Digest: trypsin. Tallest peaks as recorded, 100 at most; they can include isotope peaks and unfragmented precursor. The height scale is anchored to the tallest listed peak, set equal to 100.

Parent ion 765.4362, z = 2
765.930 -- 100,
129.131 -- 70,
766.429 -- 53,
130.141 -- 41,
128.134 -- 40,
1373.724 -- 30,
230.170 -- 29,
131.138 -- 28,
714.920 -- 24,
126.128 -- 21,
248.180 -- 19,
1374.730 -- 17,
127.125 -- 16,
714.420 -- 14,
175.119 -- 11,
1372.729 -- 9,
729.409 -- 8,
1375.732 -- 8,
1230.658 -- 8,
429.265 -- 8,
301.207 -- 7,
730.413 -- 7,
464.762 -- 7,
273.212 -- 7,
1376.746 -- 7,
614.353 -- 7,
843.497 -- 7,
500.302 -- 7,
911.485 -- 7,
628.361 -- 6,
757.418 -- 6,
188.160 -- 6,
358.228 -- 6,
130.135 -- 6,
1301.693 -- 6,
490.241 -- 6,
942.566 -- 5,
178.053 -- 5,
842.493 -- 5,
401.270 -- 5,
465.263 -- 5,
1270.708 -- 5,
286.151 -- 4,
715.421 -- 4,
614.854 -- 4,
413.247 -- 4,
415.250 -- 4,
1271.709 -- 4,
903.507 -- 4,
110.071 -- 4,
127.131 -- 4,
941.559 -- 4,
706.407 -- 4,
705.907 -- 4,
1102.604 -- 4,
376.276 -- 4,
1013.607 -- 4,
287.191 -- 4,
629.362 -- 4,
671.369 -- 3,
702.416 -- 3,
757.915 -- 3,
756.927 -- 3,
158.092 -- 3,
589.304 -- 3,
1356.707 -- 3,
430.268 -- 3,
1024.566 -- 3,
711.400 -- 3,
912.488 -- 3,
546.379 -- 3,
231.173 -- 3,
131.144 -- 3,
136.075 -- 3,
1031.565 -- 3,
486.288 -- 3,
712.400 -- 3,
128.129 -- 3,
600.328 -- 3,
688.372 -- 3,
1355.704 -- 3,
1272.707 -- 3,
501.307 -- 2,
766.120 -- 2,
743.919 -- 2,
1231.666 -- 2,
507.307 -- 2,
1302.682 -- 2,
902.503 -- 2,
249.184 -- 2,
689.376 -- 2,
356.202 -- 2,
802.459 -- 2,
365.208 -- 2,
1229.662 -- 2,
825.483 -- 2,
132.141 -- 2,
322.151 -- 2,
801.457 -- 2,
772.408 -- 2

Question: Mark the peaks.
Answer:
175.119 y1 +R
589.304 y5
688.372 y6 +V
801.457 y7 +I
902.503 y8 +T
1229.662 y12
301.207 b1 +[TMT6plex]-A
358.228 b2 +G
429.265 b3 +A
500.302 b4 +A
628.361 b5 +Q
729.409 b6 +T
842.493 b7 +I
941.559 b8 +V
158.092 y1-NH3
286.151 y2-NH3
711.400 b6-H2O
273.212 a1
401.270 a3
756.927 p-NH3(2+)
230.170 whole tag
126.128 reporter
127.125 reporter
127.131 reporter
128.129 reporter
128.134 reporter
129.131 reporter
130.135 reporter
130.141 reporter
131.138 reporter
131.144 reporter
132.141 reporter iso1
231.173 whole tag iso1
430.268 b3 iso1
501.307 b4 iso1
629.362 b5 iso1
689.376 y6 iso1
712.400 b6-H2O iso1
730.413 b6 iso1

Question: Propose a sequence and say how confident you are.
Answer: [TMT6plex]-AGAAQTIVASQQR
Posterior probability: 99%

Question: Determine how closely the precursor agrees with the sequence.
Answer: Theory gives m/z 765.4335; the error is then +3.5 ppm.